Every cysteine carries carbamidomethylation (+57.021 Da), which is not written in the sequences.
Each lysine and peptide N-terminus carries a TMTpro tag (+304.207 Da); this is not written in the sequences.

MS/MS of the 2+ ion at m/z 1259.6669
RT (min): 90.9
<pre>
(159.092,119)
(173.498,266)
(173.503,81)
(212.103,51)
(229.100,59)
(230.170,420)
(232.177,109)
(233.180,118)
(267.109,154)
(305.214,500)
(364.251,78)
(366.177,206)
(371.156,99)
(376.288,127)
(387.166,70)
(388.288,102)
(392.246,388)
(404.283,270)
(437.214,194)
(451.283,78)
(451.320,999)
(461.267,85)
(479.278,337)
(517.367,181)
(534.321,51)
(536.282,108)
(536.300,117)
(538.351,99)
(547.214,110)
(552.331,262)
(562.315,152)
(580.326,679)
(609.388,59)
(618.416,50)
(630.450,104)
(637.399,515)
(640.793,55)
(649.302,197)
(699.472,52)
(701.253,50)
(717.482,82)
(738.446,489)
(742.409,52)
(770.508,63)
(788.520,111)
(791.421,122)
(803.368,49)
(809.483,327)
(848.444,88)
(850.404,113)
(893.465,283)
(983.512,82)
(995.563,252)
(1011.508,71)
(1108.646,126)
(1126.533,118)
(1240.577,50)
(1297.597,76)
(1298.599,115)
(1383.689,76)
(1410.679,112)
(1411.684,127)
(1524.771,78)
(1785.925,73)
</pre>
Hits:
1) SSTPNGYDNGIIWATWK - 99%
Mods: only the fixed ones | Calculated monoisotopic mass: 2517.3149 Da | Error: +1.7 ppm | Bond coverage: 15 of 16 | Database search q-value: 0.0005
Matched peaks: {"159.092": "immonium W", "212.103": "PN internal", "305.214": "whole tag", "364.251": "a1", "392.246": "b1", "451.283": "a2", "451.320": "y1", "461.267": "b2-H2O", "479.278": "b2", "547.214": "PNGYD internal", "552.331": "a3", "562.315": "b3-H2O", "580.326": "b3", "637.399": "y2", "738.446": "y3", "791.421": "b5", "809.483": "y4", "848.444": "b6", "983.512": "a7", "995.563": "y5", "1011.508": "b7", "1108.646": "y6", "1126.533": "b8", "1240.577": "b9", "1297.597": "b10", "1298.599": "b10 iso1", "1410.679": "b11", "1411.684": "b11 iso1"}

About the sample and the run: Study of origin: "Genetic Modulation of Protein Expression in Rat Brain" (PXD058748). Organism of origin: Rattus norvegicus. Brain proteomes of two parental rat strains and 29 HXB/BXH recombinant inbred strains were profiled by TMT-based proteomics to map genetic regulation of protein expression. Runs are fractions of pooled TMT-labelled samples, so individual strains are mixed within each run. Sample conditions: material: whole brain. The enzyme used for digestion was trypsin. Acquisition: HCD on Orbitrap Fusion.